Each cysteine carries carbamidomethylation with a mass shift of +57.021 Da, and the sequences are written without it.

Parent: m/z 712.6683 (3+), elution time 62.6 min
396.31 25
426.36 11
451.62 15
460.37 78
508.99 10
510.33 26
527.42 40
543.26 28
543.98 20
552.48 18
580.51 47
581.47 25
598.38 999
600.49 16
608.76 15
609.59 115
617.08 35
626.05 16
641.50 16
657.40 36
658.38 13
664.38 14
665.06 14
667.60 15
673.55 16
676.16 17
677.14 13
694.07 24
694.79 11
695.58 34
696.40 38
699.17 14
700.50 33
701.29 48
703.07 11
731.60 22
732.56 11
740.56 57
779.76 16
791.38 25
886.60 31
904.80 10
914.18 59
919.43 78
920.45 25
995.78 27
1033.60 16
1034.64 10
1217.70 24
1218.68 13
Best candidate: HGHNETDQPSFTQPLMYK(+6)
Chance of being right: 85%
Also possible: none
Mods: a heavy SILAC label on K18; Mass error: -0.3 ppm; Intensity explained: 22%; Observed mass: 2134.983 Da; Order not shown by the fragments: H1-D7, P9-F11, T12-Q13, P14-K18
Marked peaks: [(609.59, "y10^2"), (919.43, "b8"), (460.37, "b8^2"), (740.56, "b13^2"), (657.40, "y5"), (886.60, "y7"), (396.31, "b7^2"), (920.45, "b8+i"), (791.38, "b7"), (1217.70, "y10"), (1218.68, "y10+i")]

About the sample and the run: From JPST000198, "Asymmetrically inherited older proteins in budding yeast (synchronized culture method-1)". organism=Saccharomyces cerevisiae. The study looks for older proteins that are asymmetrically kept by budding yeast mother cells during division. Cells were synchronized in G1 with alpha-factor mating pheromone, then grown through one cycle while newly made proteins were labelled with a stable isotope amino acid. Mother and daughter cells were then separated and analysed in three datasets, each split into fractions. Sample details: material: daughter cells; treatment: alpha-factor synchronization; time: one cell cycle after G1 release; fraction: fraction 11. The protease used was trypsin. MS instrument: LTQ Orbitrap. Fragment masses are of low resolution, good to about 0.5 m/z.